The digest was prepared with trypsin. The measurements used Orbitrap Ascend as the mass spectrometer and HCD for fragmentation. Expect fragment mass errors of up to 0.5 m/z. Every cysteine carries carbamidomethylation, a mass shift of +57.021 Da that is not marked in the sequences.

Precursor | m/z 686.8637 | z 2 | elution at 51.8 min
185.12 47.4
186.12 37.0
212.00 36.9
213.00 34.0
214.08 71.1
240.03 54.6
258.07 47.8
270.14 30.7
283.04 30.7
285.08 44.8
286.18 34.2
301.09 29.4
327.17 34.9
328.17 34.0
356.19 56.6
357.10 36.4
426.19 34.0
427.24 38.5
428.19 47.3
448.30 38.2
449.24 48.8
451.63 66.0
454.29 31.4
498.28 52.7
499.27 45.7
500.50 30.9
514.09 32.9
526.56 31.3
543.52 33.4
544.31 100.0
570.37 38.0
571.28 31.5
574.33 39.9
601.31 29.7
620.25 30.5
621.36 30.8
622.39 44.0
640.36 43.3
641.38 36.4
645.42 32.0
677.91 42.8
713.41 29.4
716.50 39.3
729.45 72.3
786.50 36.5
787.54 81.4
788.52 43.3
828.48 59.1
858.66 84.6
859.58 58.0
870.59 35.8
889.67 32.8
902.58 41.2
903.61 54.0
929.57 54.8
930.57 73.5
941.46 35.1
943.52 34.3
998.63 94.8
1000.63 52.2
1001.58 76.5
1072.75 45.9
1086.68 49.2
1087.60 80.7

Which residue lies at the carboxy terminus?
Lysine, i.e. K.

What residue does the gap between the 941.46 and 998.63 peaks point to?
It works out to 57.17, which fits glycine (G) (residue mass 57.02).

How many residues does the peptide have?
13 residues.

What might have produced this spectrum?
SSTVGLVTLNDMK(+8.01), 99%

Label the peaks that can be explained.
- prec-H2O++, 677.91
- y6, 729.45
- y7, 828.48
- y8, 941.46
- y9, 998.63
- b11, 1087.60

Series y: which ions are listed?
y6, y7, y8 and y9.

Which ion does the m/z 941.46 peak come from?
m/z 941.46: y8, the last 8 residues (LVTLNDMK), charge 1+.

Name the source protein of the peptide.
Protein FAM50A (FAM50A, Q14320), residues 62 to 74; it is shared, with other genes numbering 1.